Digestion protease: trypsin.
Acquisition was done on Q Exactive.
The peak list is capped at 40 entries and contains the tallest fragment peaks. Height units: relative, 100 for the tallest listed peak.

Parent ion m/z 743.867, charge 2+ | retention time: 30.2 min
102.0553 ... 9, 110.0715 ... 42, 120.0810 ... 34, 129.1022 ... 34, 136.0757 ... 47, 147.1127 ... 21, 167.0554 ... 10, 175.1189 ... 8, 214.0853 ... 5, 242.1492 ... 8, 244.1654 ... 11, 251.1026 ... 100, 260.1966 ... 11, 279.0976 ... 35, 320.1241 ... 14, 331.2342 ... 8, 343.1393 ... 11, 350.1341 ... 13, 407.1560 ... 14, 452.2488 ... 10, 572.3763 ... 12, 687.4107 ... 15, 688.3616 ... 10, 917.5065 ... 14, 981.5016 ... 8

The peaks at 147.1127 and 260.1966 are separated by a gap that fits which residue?
The distance between the peaks is 113.0839, which fits the residue mass of leucine or isoleucine (L/I), 113.0841.

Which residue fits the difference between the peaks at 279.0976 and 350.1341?
Between the peaks lies a gap of 71.0365, matching alanine (A), for which the residue mass is 71.0371.

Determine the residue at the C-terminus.
That is lysine (K).

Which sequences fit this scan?
DYAGVFM(+15.99)DAGLALK
Probability: 0.99

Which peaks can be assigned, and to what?
147.1127 = y1 | 260.1966 = y2 | 331.2342 = y3 | 572.3763 = y6 | 981.5016 = y9 | 279.0976 = b2 | 350.1341 = b3 | 407.1560 = b4 | 129.1022 = y1-H2O | 917.5065 = y9-CH4SO | 251.1026 = a2 | 242.1492 = int(AGL) | 120.0810 = imm(F) | 136.0757 = imm(Y)

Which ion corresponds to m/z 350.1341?
m/z 350.1341 = b3; the first 3 residues (DYA), charge 1+.